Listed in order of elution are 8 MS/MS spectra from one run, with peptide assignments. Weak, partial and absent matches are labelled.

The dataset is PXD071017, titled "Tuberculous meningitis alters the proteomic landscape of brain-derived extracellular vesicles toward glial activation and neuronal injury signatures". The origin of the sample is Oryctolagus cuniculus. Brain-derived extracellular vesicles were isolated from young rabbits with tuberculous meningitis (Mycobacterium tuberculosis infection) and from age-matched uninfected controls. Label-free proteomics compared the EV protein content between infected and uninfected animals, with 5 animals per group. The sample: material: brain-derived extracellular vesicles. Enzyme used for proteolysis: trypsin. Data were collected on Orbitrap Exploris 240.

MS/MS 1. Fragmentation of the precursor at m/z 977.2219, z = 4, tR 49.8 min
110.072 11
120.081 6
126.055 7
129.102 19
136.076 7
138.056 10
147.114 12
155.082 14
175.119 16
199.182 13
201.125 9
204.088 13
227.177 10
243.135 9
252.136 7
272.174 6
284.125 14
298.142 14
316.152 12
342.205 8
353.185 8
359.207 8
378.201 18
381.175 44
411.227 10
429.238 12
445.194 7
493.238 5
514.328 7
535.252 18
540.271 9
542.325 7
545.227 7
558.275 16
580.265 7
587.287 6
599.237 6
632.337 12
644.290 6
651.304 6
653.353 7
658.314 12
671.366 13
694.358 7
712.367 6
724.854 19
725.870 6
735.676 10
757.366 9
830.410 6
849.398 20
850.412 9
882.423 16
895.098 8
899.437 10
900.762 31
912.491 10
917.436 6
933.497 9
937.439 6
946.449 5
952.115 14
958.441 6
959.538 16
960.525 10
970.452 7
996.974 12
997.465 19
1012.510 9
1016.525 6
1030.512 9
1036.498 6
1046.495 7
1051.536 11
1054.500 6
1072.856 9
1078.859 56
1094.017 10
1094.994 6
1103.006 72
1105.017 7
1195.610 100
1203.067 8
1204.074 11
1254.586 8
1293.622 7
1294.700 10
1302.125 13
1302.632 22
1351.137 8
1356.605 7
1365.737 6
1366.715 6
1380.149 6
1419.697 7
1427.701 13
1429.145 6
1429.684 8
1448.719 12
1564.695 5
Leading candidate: LLDSLEPPGEPGPPTSIPDNDTVDGREEKPTASDSSGK via the M+1 peak (0.99)
Protein's organism: Oryctolagus cuniculus; Order not fixed by the main ion series: P8-E10, P11-G12, P14-T15, S16-I17, N20-D21, T22-D24, G25-K29, P30-T31, S35-G37
Ions assigned: {"y1": 147.114, "y4": 378.201, "y5": 493.238, "y6": 580.265, "y7": 651.304, "y9": 849.398, "y14": 1448.719, "y14++": 724.854, "y17++": 882.423, "y19++": 996.974, "y20++": 1054.500, "y21++": 1103.006, "y21+++": 735.676, "y23++": 1203.067, "y25++": 1302.125, "y26+++": 900.762, "y28++": 1427.701, "y28+++": 952.115, "y31+++": 1046.495, "y32+++": 1078.859, "b2": 227.177, "b3": 342.205, "b4": 429.238, "b5": 542.325, "b6": 671.366, "b10": 1051.536, "y1-H2O": 129.102, "y21-H2O++": 1094.017, "y25-NH3++": 1293.622, "b4-H2O": 411.227, "b6-H2O": 653.353, "a2": 199.182, "a5": 514.328, "int. PPG": 252.136, "int. PGE": 284.125, "int. LDS-H2O": 298.142, "int. LDS": 316.152, "int. GPPT": 353.185, "int. DSLE": 445.194, "int. PPGEPG": 535.252, "y25++ isotope": 1302.632}

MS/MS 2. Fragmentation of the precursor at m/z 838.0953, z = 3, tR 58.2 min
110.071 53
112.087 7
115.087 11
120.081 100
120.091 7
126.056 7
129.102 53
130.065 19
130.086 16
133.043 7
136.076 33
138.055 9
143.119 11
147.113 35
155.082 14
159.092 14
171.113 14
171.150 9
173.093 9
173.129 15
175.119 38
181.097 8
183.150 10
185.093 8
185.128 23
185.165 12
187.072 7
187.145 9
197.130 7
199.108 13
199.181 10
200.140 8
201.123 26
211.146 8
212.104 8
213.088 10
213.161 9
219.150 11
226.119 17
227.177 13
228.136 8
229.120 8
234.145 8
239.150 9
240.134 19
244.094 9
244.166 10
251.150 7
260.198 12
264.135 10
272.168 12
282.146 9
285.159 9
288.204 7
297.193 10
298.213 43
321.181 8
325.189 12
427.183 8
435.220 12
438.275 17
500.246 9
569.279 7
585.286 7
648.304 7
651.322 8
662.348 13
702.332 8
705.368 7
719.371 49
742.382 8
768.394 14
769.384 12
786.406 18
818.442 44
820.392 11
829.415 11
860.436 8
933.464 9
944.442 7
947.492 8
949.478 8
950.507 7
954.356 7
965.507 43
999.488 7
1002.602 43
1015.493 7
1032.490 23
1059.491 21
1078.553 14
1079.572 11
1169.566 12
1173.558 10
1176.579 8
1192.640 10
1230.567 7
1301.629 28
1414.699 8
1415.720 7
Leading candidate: QKVEATEPTTSFNLFVGNLNSSK via the M+1 peak (0.90)
Protein's organism: Oryctolagus cuniculus; Order not fixed by the main ion series: Q1-E7, P8-F12, N13-L14, N18-L19
Ions assigned: {"y1": 147.113, "y2": 234.145, "y3": 321.181, "y4": 435.220, "y6": 662.348, "y7": 719.371, "y8": 818.442, "y9": 965.507, "y11": 1192.640, "b7": 786.406, "y1-H2O": 129.102, "y1-NH3": 130.086, "y7-NH3": 702.332, "y9-H2O": 947.492, "y13-NH3++": 705.368, "b2-H2O": 239.150, "b2-NH3": 240.134, "b2-H2O++": 120.081, "b7-H2O": 768.394, "b7-NH3": 769.384, "b12-H2O": 1301.629, "b12-H2O++": 651.322, "int. GNL": 285.159, "int. PTTSFN": 648.304}

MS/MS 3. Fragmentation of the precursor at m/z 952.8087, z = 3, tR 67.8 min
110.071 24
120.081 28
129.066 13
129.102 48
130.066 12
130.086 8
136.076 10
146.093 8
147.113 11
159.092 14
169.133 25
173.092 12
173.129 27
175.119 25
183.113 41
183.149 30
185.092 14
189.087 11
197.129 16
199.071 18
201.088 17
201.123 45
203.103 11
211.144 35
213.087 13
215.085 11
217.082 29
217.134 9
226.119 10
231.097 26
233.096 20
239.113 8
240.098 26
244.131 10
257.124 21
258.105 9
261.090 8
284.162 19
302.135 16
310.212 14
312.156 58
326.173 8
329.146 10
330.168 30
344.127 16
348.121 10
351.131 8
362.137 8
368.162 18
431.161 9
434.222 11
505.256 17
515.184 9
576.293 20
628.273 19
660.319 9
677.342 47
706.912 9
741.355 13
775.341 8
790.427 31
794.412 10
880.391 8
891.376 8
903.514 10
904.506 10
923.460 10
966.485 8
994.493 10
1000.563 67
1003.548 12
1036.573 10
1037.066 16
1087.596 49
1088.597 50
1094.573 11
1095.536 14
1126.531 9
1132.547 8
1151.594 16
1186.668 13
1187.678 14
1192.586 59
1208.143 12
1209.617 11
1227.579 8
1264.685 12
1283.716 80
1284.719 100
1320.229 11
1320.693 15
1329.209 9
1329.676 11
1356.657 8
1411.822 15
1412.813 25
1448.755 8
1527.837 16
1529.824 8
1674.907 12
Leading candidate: DIPLVFVSGNHDVGNVPTAETIEEFR via the M+1 peak (0.25); alternatively DIPLVFVSGNHDVGN(deam)VPTAETIEEFR (0.25); alternatively DIPLVFVSGN(deam)HDVGNVPTAETIEEFR (0.20)
The 1 Da shift has two readings: isotope or deamidation.
Ions assigned (best match): {"y1": 175.119, "y3++": 226.119, "y6": 794.412, "y7": 923.460, "y8": 994.493, "y9": 1095.536, "y10": 1192.586, "b3": 326.173, "a2": 201.123, "Imm-H": 110.071, "Imm-F": 120.081}

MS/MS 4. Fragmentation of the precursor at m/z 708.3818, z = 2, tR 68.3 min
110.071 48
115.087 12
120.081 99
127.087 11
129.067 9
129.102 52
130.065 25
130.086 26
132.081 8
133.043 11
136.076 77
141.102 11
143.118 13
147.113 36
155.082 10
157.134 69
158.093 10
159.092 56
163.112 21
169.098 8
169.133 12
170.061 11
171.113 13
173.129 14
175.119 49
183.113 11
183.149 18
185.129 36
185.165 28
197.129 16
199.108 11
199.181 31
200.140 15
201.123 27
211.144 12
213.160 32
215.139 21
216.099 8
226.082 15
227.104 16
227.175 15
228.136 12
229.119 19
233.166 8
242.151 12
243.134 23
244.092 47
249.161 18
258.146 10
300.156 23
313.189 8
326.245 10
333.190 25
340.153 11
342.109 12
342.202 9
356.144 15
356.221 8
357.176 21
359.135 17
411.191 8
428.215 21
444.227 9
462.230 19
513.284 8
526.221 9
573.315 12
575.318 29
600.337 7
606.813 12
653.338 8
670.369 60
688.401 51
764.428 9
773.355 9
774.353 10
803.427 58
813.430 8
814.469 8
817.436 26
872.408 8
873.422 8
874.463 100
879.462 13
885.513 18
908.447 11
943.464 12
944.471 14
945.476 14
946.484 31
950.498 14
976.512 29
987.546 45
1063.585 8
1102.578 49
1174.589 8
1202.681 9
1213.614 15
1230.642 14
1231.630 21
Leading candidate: ALQDLADLLETGR via the M+1 peak (0.99)
Protein's organism: Oryctolagus cuniculus; Order not fixed by the main ion series: A1-L2, T11-G12
Ions assigned: {"y1": 175.119, "y3": 333.190, "y4": 462.230, "y5": 575.318, "y6": 688.401, "y7": 803.427, "y8": 874.463, "y9": 987.546, "y10": 1102.578, "y11": 1230.642, "b2": 185.129, "b3": 313.189, "b4": 428.215, "y1-NH3": 158.093, "y4-H2O": 444.227, "y11-NH3": 1213.614, "y11-H2O++": 606.813, "b4-NH3": 411.191, "a2": 157.134, "int. DLA": 300.156, "int. DLL": 342.202, "int. LLE": 356.221, "int. LQD": 357.176}

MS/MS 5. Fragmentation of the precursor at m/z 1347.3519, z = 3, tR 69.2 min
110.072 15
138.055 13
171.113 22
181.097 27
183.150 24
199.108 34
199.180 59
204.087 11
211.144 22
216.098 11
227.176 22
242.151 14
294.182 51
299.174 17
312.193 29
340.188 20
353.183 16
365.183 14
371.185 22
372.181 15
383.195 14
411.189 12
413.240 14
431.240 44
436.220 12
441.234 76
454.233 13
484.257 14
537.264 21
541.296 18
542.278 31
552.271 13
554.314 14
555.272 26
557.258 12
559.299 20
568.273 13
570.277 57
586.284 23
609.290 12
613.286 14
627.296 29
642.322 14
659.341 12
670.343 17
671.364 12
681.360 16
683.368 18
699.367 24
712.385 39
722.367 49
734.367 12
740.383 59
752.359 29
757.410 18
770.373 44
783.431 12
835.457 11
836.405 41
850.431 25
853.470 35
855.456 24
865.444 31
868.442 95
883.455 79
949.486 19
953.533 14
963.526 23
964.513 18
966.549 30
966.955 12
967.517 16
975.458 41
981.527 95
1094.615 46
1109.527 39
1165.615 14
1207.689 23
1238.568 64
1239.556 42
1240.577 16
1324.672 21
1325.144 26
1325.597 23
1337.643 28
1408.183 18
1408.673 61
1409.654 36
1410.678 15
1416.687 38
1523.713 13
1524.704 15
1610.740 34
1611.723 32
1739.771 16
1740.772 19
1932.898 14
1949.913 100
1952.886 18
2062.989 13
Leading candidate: IIPTLEEGLQLPSPTATSQLPLESDAVEC(cam)LNYQHFK via the M+1 peak (0.98)
Protein's organism: Oryctolagus cuniculus; Order not fixed by the main ion series: P3-G8, P12-Q19, P21-L22, F35-K36
Ions assigned: {"y2": 294.182, "y3": 431.240, "y4": 559.299, "y5": 722.367, "y6": 836.405, "y7": 949.486, "y8": 1109.527, "y8++": 555.272, "y9": 1238.568, "y10": 1337.643, "y11": 1408.673, "y12": 1523.713, "y13": 1610.740, "y14": 1739.771, "y16": 1949.913, "y16++": 975.458, "y17": 2062.989, "y25++": 1416.687, "b2": 227.176, "b8": 853.470, "b9": 966.549, "b10": 1094.615, "b11": 1207.689, "y4-NH3": 542.278, "y16-NH3": 1932.898, "y16-NH3++": 966.955, "y25-NH3++": 1408.183, "b8-H2O": 835.457, "a2": 199.180, "int. GLQ": 299.174, "int. IPT": 312.193, "int. PLE": 340.188, "int. LEE": 372.181, "int. PSPT": 383.195, "int. PTLE": 441.234, "int. PSPTA": 454.233, "int. PTLEE": 570.277, "int. PTATSQ": 586.284, "int. PLESDA": 613.286, "int. PTLEEG": 627.296, "Imm-H": 110.072, "y12 isotope": 1524.704, "y14 isotope": 1740.772}

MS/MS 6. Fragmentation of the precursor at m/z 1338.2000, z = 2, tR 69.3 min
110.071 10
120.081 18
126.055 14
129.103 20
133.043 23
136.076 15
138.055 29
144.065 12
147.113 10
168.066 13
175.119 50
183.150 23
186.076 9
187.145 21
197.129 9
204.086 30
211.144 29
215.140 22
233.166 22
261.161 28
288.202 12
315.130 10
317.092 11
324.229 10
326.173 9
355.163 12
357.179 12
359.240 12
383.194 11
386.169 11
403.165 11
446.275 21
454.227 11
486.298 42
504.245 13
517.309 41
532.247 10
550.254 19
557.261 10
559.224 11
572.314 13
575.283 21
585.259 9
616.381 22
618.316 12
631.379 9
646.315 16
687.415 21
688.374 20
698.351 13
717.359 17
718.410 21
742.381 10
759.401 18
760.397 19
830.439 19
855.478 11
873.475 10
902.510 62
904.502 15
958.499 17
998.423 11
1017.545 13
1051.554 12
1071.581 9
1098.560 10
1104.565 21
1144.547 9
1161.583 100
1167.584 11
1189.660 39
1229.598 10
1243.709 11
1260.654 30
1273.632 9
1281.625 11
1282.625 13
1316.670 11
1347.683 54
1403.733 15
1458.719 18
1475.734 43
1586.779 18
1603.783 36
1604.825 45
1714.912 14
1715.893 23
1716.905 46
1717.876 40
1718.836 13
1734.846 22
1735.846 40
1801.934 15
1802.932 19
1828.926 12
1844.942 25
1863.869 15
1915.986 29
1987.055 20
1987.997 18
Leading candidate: FLIGDAAAAQLQQSVGSDSQAVASALR via the M+1 peak (0.99)
Protein's organism: Oryctolagus cuniculus; Order not fixed by the main ion series: F1-L2, I3-A7, S19-Q20
Ions assigned: {"y1": 175.119, "y2": 288.202, "y3": 359.240, "y4": 446.275, "y5": 517.309, "y6": 616.381, "y7": 687.415, "y9": 902.510, "y10": 1017.545, "y11": 1104.565, "y12": 1161.583, "y13": 1260.654, "y14": 1347.683, "y15": 1475.734, "y16": 1603.783, "y17": 1716.905, "y18": 1844.942, "y19": 1915.986, "y20": 1987.055, "b2": 261.161, "b7": 688.374, "b8": 759.401, "b9": 830.439, "b10": 958.499, "b11": 1071.581, "b20": 1987.997, "y12-NH3": 1144.547, "y15-NH3": 1458.719, "y16-NH3": 1586.779, "a2": 233.166, "int. GDAA": 315.130, "int. IGDA": 357.179, "Imm-F": 120.081, "b8 isotope": 760.397}

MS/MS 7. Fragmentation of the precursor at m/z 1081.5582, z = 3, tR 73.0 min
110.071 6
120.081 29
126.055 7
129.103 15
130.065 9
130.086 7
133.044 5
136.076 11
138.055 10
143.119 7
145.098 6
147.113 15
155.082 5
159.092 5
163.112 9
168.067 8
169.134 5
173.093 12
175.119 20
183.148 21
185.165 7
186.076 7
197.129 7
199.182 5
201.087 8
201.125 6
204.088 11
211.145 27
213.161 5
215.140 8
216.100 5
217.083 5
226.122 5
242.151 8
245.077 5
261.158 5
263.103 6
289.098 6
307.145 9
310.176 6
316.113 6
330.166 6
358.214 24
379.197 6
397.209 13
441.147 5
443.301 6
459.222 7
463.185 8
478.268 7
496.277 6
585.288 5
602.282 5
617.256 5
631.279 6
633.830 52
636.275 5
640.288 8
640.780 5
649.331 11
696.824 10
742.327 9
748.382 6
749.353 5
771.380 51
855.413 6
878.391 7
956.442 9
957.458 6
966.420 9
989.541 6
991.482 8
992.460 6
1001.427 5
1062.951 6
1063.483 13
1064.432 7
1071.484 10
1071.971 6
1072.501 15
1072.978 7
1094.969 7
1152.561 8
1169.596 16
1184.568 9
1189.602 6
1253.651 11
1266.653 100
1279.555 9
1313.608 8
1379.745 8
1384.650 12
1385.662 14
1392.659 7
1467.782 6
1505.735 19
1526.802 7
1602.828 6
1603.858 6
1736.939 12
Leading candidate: AEDASKFELC(cam)QLLPIFLPPTTVPPEC(cam)LR via the M+1 peak (0.99)
Protein's organism: Oryctolagus cuniculus; Order not fixed by the main ion series: A1-E2, A4-K6, C10-Q11, P14-I15, P19-V22, P23-L27
Ions assigned: {"y1": 175.119, "y6": 771.380, "y10": 1169.596, "y11": 1266.653, "y11++": 633.830, "y12": 1379.745, "y13": 1526.802, "y15": 1736.939, "b2": 201.087, "b3": 316.113, "b6": 602.282, "b7": 749.353, "b8": 878.391, "b9": 991.482, "b11": 1279.555, "b11++": 640.288, "b12": 1392.659, "b12++": 696.824, "b13": 1505.735, "y10-NH3": 1152.561, "b11-H2O++": 631.279, "a2": 173.093, "int. PIF": 358.214, "int. PPTT": 397.209, "int. PPTTV": 496.277, "Imm-F": 120.081, "Imm-C(cam)": 133.044}

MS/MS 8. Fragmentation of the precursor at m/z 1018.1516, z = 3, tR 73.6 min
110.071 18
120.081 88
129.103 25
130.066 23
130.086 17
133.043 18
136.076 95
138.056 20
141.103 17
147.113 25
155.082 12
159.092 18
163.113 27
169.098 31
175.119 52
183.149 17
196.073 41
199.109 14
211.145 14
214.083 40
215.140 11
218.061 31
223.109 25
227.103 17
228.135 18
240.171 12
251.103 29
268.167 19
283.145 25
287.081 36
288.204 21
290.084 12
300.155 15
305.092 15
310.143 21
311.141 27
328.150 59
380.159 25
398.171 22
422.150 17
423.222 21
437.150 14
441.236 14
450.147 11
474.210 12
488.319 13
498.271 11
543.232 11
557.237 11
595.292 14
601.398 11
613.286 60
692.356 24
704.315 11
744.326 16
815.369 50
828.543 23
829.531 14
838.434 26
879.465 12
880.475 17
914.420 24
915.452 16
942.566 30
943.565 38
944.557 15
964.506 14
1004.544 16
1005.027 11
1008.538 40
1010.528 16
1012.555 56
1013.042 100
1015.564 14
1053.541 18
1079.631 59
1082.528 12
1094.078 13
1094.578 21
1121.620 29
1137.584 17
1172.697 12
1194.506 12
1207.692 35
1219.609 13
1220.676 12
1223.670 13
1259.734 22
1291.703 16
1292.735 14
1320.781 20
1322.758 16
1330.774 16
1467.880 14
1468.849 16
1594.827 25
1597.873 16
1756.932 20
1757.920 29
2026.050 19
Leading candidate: no peptide assigned